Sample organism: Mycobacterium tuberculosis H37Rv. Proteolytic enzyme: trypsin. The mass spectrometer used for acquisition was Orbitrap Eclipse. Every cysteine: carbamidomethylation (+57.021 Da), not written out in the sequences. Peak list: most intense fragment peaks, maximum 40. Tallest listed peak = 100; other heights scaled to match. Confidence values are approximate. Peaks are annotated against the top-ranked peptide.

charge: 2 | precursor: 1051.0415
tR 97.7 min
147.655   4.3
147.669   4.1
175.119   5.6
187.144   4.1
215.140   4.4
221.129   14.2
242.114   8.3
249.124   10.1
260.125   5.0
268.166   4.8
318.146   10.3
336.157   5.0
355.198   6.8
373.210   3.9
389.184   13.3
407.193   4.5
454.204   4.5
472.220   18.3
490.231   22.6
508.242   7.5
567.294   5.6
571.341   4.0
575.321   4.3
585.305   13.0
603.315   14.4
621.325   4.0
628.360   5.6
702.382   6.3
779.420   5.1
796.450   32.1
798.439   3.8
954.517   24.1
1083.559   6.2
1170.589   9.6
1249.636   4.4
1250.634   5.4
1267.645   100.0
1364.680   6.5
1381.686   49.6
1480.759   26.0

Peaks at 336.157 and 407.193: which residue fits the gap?
The two peaks differ by 71.036; this matches alanine (A), residue mass 71.037.

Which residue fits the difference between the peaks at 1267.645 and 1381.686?
Observed difference: 114.041. Matching residue: asparagine (N). Residue mass: 114.043.

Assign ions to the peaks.
175.12	y1 +R
571.34	y4 +PWL
628.36	y5 +G
796.45	y7 +PA
954.52	y9 +GT
1083.56	y10 +E
1170.59	y11 +S
1267.65	y12 +P
1381.69	y13 +N
1480.76	y14 +V
249.12	b2 +TF
336.16	b3 +S
407.19	b4 +A
508.24	b5 +T
621.33	b6 +I
779.42	y7-NH3
1249.64	y12-H2O
318.15	b3-H2O
389.18	b4-H2O
490.23	b5-H2O
603.32	b6-H2O
702.38	b7-H2O
221.13	a2
187.14	int TI-CO
215.14	int TI
242.11	int SAT-H2O
260.13	int SAT
373.21	int SATI
1250.63	y12-H2O isotope

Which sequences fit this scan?
TFSATIVNPSEGTPAGPWLR
Reliability: firm, 99%
Competing matches: none found

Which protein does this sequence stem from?
Putative fatty-acid--CoA ligase fadD25 (fadD25, P9WQ45), residues 428 to 447.

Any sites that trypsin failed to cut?
None present.

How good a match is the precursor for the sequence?
Error +2.1 ppm vs. calculated m/z 1051.0393.